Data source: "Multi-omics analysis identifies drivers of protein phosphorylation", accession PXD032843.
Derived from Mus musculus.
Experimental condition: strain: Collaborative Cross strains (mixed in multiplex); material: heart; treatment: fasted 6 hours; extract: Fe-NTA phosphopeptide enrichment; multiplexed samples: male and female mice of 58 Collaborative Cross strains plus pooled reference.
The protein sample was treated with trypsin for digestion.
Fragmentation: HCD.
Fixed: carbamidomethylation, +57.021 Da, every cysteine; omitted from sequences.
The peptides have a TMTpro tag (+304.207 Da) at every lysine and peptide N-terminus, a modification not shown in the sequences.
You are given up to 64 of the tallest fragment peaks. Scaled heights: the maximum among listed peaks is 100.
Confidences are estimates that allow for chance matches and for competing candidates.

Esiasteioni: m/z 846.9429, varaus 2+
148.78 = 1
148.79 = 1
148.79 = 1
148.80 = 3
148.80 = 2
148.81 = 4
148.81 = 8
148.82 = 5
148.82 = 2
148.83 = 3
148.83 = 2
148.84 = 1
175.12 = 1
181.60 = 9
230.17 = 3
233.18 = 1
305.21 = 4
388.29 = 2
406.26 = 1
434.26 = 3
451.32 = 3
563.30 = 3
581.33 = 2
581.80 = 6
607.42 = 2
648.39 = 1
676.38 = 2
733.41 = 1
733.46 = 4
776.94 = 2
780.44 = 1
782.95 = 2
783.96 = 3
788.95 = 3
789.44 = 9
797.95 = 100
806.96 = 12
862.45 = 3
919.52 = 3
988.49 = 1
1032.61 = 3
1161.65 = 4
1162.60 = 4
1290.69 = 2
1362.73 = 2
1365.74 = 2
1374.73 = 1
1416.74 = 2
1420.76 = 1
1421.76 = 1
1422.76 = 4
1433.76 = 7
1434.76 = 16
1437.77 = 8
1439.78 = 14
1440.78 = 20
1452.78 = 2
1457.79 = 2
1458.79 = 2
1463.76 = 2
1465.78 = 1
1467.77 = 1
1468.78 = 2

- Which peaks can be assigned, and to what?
  451.32 y1; 607.42 y2; 434.26 b1; 563.30 b2; 676.38 b3; 733.41 b4; 862.45 b5; 733.46 y4-H3PO4; 919.52 y6-H3PO4; 1032.61 y7-H3PO4; 1161.65 y8-H3PO4; 581.33 y8-H3PO4²⁺; 988.49 b7-H3PO4; 406.26 a1; 648.39 a3; 797.95 precursor-H3PO4²⁺; 305.21 tag ion

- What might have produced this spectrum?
  EELGEGS[Phospho]RK
Reliability: 0.99
Next best: -

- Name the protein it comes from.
  Trimeric intracellular cation channel type A (Tmem38a, Q3TMP8), residues 283 to 291.

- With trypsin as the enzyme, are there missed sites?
  The missed-cleavage count is 1, with no cut after R8.

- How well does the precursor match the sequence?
  Since the calculated m/z is 846.9443, the error works out to -1.7 ppm.